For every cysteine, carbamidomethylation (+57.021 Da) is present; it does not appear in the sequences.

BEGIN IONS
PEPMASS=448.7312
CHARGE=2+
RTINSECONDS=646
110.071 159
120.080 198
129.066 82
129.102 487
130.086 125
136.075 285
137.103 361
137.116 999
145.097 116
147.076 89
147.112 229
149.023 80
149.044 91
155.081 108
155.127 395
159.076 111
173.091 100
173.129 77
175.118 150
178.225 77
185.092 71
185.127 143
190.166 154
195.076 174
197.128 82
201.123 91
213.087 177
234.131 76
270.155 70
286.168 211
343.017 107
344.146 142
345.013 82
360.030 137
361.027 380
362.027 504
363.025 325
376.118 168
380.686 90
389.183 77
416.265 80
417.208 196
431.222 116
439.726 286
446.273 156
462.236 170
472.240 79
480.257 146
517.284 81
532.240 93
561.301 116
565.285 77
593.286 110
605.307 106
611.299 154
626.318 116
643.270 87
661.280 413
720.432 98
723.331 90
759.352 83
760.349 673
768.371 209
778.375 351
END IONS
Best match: K(+8.01)VEDMMK(+8.01) - 99%
Formula: C24[13C]12H65N5[15N]4O12S2 | Calculated mass: 895.4478 Da | Precursor error: +0.0 ppm | Intensity explained: 35% | Backbone bonds with an ion: 6 of 6 | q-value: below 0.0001 | Source protein: Elongation factor 2 (EEF2, P13639)
Explained peaks:
* 137.116 = y1-H2O+
* 155.127 = y1+
* 286.168 = y2+
* 344.146 = VED internal
* 376.118 = EDM internal
* 417.208 = y3+
* 439.726 = precursor-H2O++
* 480.257 = b4+
* 532.240 = y4+
* 593.286 = b5-H2O+
* 611.299 = b5+
* 643.270 = y5-H2O+
* 661.280 = y5+
* 760.349 = y6+

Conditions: Sampled organism(s): Homo sapiens. The study asks how the stress granule nucleator G3BP1 partitions mRNAs and proteins under arsenite-induced oxidative stress in prostate cancer PC-3 cells. For proteomics, APEX proximity labelling compared heavy SILAC cells expressing APEX-G3BP1 with light SILAC cells expressing empty APEX vector, with or without arsenite. Biotinylated proteins were pulled down with streptavidin and the light and heavy samples were mixed per run. The sample: strain: PC-3; material: cells; extract: streptavidin pull-down of APEX-biotinylated proteins; silac mix: light empty-vector APEX control and heavy APEX-G3BP1. The proteins had been digested by trypsin. Instrument: Orbitrap Fusion Lumos, HCD.